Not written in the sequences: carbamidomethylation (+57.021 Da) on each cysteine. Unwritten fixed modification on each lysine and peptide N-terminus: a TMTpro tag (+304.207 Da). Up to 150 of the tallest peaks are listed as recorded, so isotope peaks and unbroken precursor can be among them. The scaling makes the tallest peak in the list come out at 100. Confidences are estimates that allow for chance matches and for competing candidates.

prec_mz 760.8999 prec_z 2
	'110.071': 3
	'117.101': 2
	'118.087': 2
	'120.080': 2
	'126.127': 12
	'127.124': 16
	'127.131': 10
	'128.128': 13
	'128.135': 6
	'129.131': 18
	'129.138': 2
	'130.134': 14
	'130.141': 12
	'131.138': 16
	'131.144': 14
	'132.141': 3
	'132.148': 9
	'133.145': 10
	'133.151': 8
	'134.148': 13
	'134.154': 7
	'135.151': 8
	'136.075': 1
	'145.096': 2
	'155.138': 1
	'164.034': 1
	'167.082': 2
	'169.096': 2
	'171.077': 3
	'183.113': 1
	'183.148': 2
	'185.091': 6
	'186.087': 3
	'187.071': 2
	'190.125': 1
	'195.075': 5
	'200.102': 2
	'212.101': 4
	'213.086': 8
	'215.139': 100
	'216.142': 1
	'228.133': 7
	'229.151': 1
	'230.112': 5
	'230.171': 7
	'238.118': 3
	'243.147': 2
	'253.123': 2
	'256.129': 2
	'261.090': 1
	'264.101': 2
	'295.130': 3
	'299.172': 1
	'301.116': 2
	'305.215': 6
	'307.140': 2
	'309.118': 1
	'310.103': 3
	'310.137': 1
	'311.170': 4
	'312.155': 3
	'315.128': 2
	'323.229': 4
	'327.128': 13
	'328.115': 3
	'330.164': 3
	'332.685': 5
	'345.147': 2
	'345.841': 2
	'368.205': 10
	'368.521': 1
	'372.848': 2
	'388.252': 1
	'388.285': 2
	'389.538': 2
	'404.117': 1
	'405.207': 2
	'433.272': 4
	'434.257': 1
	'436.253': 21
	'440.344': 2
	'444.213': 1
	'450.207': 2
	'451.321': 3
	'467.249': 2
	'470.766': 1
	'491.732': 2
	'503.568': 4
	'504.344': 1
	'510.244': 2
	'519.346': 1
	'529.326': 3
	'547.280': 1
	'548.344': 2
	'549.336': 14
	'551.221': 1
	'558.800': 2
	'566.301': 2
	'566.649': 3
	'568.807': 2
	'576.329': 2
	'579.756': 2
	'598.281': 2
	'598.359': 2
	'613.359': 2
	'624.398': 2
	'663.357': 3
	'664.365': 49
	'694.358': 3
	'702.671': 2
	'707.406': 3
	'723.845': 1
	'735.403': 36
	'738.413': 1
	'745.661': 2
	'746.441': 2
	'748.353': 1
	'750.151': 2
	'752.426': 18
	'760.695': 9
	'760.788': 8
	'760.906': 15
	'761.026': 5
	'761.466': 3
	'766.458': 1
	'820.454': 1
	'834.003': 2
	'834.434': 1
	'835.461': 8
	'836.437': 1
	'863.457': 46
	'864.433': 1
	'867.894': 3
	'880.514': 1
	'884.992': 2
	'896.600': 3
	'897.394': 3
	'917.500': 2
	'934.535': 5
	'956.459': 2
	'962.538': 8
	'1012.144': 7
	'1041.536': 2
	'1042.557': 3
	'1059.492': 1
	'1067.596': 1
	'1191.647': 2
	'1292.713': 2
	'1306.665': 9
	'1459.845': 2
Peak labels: 118.087 (y(1)+); 215.139 (y(2)+); 330.164 (y(3)+); 436.253 (b(1)+); 549.336 (b(2)+); 664.365 (b(3)+); 735.403 (b(4)+); 863.457 (b(5)+); 962.538 (b(6)+); 1191.647 (b(8)+); 1306.665 (b(9)+); 312.155 (y(3)-H2O+); 707.406 (a(4)+); 835.461 (a(5)+); 934.535 (a(6)+); 185.091 (internal-DP-CO); 187.071 (internal-DA); 200.102 (internal-AQ); 212.101 (internal-QT-H2O); 213.086 (internal-DP); 228.133 (internal-QV); 230.112 (internal-QT); 299.172 (internal-AQV); 315.128 (internal-DAQ); 305.215 (whole tag); 126.127 (reporter ion); 127.124 (reporter ion); 127.131 (reporter ion); 128.128 (reporter ion); 128.135 (reporter ion); 129.131 (reporter ion); 129.138 (reporter ion); 130.134 (reporter ion); 130.141 (reporter ion); 131.138 (reporter ion); 131.144 (reporter ion); 132.141 (reporter ion); 132.148 (reporter ion); 133.145 (reporter ion); 133.151 (reporter ion); 134.148 (reporter ion); 134.154 (reporter ion); 135.151 (reporter ion); 216.142 (y(2)+ M+1)
Peptide: MLDAQVQTDPV (99%)
Modified residues: only the fixed ones
Molecular formula: C59[13C]7H110N14[15N]2O22S
Calculated mass: 1519.7877 Da
Explained intensity: 65%
Cleavages seen: 9 of 10
Precursor neutral mass: 1519.785 Da
Peptide ends: one end was not made by the enzyme
Stretches of unproven order: Q7-T8

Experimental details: The sample originates from Homo sapiens. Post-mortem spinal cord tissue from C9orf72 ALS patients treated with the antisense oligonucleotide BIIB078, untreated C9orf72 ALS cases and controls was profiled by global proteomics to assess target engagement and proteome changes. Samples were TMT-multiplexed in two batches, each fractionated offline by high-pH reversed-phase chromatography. Recorded for this sample: run type: fraction series; material: spinal cord tissue; extract: high-pH reversed-phase peptide fraction; fraction: 56. Enzyme used for proteolysis: trypsin. Acquired on Orbitrap Astral with HCD.